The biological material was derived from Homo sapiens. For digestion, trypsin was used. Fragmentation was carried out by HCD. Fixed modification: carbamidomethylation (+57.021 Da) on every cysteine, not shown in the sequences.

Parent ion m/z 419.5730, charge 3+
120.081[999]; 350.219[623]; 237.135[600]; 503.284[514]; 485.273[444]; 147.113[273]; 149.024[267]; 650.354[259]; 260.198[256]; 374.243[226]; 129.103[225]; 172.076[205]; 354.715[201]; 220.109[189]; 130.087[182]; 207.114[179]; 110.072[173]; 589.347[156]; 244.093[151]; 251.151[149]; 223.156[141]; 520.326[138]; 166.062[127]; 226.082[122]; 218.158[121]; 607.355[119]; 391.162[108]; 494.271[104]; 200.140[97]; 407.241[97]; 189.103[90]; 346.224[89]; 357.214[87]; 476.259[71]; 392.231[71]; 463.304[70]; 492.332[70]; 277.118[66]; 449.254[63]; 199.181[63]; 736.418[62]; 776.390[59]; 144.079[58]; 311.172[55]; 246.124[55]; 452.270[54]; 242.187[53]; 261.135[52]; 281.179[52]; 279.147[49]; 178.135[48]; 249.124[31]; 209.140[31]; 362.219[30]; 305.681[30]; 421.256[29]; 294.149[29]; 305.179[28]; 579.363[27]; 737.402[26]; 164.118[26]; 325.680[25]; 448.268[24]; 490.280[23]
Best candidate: VHILGSFQ[Deamidated]NIK
Certainty: 98%
Other possibilities: none
Modified residues: deamidation on Q8 | Chemical formula: C58H93N15O16 | Calculated monoisotopic mass: 1255.6925 Da | Precursor error: +3.7 ppm | Bonds covered: 9 of 10 | Source protein: RNA-binding protein PNO1 (PNO1, Q9NRX1) | Residues: 209-219 | Organism: Homo sapiens | Observed mass: 1255.697 Da
Fragment ions:
120.081	immonium F
350.219	b3
237.135	b2
503.284	y4
485.273	y4-18
147.113	y1
650.354	y5
260.198	y2
374.243	y3
129.103	y1-18
130.087	y1-17
110.072	immonium H
589.347	b6-18
244.093	int Q[Deamidated]N
251.151	int HI
223.156	int HI-28
520.326	b5
607.355	b6
391.162	int FQ[Deamidated]N
357.214	y3-17
463.304	b4
492.332	a5
277.118	int FQ[Deamidated]
736.418	b7-18
776.390	y7-18
242.187	y2-18
249.124	int FQ[Deamidated]-28
209.140	a2
421.256	int HILG
579.363	a6
325.680	y5(2+)